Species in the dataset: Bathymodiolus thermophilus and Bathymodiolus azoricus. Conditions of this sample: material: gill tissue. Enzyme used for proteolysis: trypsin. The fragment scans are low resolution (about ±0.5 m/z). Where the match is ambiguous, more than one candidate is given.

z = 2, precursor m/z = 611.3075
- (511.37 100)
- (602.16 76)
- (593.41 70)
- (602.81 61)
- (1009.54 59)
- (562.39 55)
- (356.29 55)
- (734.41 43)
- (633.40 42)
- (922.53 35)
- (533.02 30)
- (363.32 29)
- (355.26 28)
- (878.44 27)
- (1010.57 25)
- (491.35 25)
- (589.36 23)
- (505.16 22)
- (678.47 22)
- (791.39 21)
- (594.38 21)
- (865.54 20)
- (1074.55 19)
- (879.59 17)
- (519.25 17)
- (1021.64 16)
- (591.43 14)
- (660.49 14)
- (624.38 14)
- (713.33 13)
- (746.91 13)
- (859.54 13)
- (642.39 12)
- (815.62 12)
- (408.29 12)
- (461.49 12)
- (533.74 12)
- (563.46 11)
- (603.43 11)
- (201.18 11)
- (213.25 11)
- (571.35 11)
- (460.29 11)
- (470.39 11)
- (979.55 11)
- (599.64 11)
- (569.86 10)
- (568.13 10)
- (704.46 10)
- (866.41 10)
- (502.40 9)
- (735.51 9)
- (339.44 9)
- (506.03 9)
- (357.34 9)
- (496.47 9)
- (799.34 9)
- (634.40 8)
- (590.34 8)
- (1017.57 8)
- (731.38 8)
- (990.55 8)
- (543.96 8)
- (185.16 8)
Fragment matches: y3 at 363.32, y4 at 491.35, y5 at 562.39, y6 at 633.40, y7 at 734.41, y8 at 865.54, y9 at 922.53, y10 at 1021.64, y10++ at 511.37, y11++ at 568.13, b2 at 201.18, b4 at 357.34, b6 at 589.36, b7 at 660.49, b8 at 731.38, b9 at 859.54, b10 at 990.55, b5-H2O at 470.39, b6-H2O at 571.35, b7-H2O at 642.39, a5 at 460.29, parent-H2O++ at 602.16, y5 13C at 563.46, b6 13C at 590.34, y6 13C at 634.40, y7 13C at 735.51, y8 13C at 866.41
Peptide candidates:
  SIVGMTAAQMGR, 0.99
PTMs: none
Monoisotopic mass: 1220.6006 Da
Share of listed intensity explained: 46%
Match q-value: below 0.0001
Neutral mass: 1220.600 Da
Order not shown by the fragments: G11-R12